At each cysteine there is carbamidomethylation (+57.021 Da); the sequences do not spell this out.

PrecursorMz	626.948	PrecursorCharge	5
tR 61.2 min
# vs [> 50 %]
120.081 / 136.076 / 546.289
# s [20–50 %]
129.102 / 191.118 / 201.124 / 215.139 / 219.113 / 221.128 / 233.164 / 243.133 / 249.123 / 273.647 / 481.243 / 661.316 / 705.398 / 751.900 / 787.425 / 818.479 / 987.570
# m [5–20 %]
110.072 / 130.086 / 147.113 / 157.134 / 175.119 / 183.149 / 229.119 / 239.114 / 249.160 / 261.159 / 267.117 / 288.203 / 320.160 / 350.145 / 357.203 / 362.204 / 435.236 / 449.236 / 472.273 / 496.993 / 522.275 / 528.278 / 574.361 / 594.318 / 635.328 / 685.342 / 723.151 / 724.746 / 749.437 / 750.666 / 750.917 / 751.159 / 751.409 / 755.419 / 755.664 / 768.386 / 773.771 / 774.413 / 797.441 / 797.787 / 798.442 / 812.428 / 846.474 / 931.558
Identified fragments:
ion	m/z
immonium H	110.072
immonium F	120.081
y1-18	129.102
y1-17	130.086
immonium Y	136.076
y1	147.113
a2	215.139
b2	243.133
b4	481.243
y5	574.361
b5	594.318
y6	705.398
y17^3	724.746
y18^3	773.771
y19^3	797.441
b7	812.428
y7	818.479
y20^3	846.474
y8	931.558
Best candidate: IETHLFAFEIYFRKEKFLLMLQSVK
Certainty: 90%
Modified residues: none
Elemental formula: C151H232N34O36S
Calculated mass: 3129.7089 Da
Intensity explained: 37%
Cleavages seen: 11 of 24
Source protein: N-alpha-acetyltransferase 15, NatA auxiliary subunit (NAA15, Q9BXJ9)
Residues: 672-696

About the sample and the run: The sample under study is from Homo sapiens. The peptides result from digestion with trypsin. Fragmentation method: HCD.